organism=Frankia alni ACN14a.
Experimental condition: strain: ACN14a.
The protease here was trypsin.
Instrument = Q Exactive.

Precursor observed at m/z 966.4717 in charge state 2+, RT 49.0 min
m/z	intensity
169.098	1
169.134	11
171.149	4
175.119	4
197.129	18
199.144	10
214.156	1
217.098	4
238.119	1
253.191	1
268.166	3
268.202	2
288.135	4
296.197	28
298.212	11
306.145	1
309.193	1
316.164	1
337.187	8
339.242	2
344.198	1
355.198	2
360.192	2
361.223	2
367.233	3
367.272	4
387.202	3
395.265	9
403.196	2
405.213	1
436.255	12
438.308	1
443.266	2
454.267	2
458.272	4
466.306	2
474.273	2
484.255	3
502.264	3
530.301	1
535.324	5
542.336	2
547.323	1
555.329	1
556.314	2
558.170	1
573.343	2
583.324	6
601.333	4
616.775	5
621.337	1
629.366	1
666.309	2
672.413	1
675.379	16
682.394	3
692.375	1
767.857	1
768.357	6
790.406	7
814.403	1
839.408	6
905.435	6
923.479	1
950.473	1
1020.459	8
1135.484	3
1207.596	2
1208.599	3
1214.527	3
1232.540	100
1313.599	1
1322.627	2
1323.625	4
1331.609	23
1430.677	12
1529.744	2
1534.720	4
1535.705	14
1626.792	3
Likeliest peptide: FSAPVVVPDDDDGASVSVR [99%]
Modifications: none | Precursor mass error: +0.8 ppm | Bond coverage: 13 of 18 | From protein: MaoC-like domain-containing protein (FRAAL1061, Q0RRT9) | Species: Frankia alni | Measured neutral mass: 1930.929 Da
Annotated peaks: 169.098 = int(AP); 169.134 = int(PV-CO); 171.149 = int(VV-CO); 175.119 = y1; 197.129 = int(PV); 199.144 = int(VV); 217.098 = b2-H2O; 268.166 = int(APV); 288.135 = b3-H2O; 296.197 = int(PVV); 298.212 = int(VVV); 306.145 = b3; 355.198 = int(SAPV); 361.223 = y3; 367.233 = int(APVV); 395.265 = int(PVVV); 403.196 = b4; 443.266 = y4-NH3; 474.273 = a5; 484.255 = b5-H2O; 502.264 = b5; 547.323 = y5; 558.170 = int(PDDDD); 573.343 = a6; 583.324 = b6-H2O; 601.333 = b6; 616.775 = y12(2+); 666.309 = y13(2+); 675.379 = y7; 682.394 = b7-H2O; 790.406 = y8; 905.435 = y9; 1020.459 = y10; 1135.484 = y11; 1214.527 = y12-H2O; 1232.540 = y12; 1313.599 = y13-H2O; 1331.609 = y13; 1430.677 = y14; 1529.744 = y15; 1626.792 = y16